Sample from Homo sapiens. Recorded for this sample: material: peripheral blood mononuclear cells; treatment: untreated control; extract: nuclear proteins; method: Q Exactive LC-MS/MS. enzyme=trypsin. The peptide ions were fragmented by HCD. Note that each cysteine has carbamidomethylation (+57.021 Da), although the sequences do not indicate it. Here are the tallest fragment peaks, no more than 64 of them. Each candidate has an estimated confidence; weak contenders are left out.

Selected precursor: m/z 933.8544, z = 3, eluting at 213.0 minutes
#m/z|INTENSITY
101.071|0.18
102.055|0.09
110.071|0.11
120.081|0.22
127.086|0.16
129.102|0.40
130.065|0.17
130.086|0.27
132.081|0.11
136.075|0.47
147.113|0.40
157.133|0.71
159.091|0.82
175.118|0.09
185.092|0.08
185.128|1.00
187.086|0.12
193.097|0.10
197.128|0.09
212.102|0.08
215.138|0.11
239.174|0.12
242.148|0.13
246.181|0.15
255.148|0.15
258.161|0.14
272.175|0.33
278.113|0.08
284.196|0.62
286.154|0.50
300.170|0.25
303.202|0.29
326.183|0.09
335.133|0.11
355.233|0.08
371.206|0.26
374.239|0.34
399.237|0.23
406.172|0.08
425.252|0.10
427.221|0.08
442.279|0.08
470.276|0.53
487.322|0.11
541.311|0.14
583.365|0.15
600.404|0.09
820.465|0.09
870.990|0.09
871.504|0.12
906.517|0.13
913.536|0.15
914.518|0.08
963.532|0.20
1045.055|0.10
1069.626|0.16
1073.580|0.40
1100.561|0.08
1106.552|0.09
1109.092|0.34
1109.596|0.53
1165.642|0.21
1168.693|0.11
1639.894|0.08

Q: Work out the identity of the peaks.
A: imm(Q) at 101.071 | imm(E) at 102.055 | y1-H2O at 129.102 | y1-NH3 at 130.086 | imm(Y) at 136.075 | y1 at 147.113 | a2 at 157.133 | imm(W) at 159.091 | int. PS at 185.092 | b2 at 185.128 | int. LAG at 242.148 | y2 at 246.181 | int. VW-CO at 258.161 | int. WL-CO at 272.175 | int. YN at 278.113 | b3 at 284.196 | int. VW at 286.154 | int. WL at 300.170 | y3 at 303.202 | int. GYN at 335.133 | int. LLAG at 355.233 | int. WLA at 371.206 | y4 at 374.239 | int. IVW at 399.237 | int. AGYN at 406.172 | int. PSEL at 427.221 | a4 at 442.279 | b4 at 470.276 | y5 at 487.322 | b5 at 583.365 | y6 at 600.404 | y15^2+ at 820.465 | y16^2+ at 870.990 | y17^2+ at 906.517 | y9 at 913.536 | y18^2+ at 963.532 | y19^2+ at 1045.055 | y10 at 1069.626 | y20^2+ at 1073.580 | b20^2+ at 1100.561 | y21^2+ at 1109.092 | y21^2+ 13C at 1109.596 | y22^2+ at 1165.642 | y11 at 1168.693

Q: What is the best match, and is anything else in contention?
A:
- AIVWLAGYNATTQEIVRPSELLAGVK, almost certain

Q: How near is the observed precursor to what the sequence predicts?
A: +3.0 ppm, based on a calculated m/z of 933.8516.

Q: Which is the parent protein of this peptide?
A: Nck-associated protein 1-like (NCKAP1L, P55160), residues 720 to 745.